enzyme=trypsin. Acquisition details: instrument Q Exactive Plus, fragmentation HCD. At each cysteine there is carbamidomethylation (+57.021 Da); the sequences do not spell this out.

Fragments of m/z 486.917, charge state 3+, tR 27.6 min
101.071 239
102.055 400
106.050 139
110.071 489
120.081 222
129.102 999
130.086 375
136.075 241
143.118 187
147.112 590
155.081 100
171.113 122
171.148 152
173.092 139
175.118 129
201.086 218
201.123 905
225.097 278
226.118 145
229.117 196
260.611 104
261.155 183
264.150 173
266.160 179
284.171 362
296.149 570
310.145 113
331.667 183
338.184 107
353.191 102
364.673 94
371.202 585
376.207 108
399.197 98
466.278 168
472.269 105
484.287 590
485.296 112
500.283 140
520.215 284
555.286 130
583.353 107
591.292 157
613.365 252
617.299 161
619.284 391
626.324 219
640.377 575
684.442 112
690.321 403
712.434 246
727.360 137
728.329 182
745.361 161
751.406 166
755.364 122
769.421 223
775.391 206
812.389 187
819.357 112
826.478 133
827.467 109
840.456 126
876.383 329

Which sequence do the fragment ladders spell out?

For precursor m/z 486.917 and charge 3+: neutral mass 1457.729 Da.

y series, reading in from the C-terminus, initial value water plus a proton (19.018):
y1 147.112: +128.094 = K
y2 284.171: +137.059 = H
y3 371.202: +87.031 = S
y4 484.287: +113.085 = L/I
y5 583.353: +99.066 = V
y6 640.377: +57.024 = G
y7 769.421: +129.044 = E
y8 840.456: +71.035 = A
Subtracting the last y ion from MH+: 618.28 = residues left unassigned

Take a proton (1.007) as the start and read the b series from the N-terminus:
b? 520.215: +519.208 = residues left unassigned
b? 619.284: +99.069 = V
b? 690.321: +71.037 = A
b? 819.357: +129.036 = E
b? 876.383: +57.026 = G

Combined: [519.208]VAEGVLSHK. These steps give only the mass of each gap. L = Leu or Ile.

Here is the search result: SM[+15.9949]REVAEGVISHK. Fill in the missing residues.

519.208 Da is SM[+15.9949]RE, whose residues add up to 519.211.
Peptide mass: 1457.730 Da (calculated).

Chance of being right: 99%
Peaks accounted for:
102.055	Imm-E
110.071	Imm-H
129.102	y1-H2O
130.086	y1-NH3
143.118	internal-VA-CO
147.112	y1
171.113	internal-VA
173.092	internal-AE-CO
201.086	internal-AE
201.123	internal-IS
225.097	internal-SH
229.117	internal-EV
260.611	b4++
266.160	y2-H2O
284.171	y2
310.145	b5++
338.184	internal-ISH
353.191	y3-H2O
371.202	y3
376.207	y7-H2O++
466.278	y4-H2O
484.287	y4
520.215	b4
555.286	b5-CH4SO
583.353	y5
591.292	a5
619.284	b5
626.324	b6-CH4SO
640.377	y6
690.321	b6
751.406	y7-H2O
755.364	b7-CH4SO
769.421	y7
812.389	b8-CH4SO
819.357	b7
840.456	y8
876.383	b8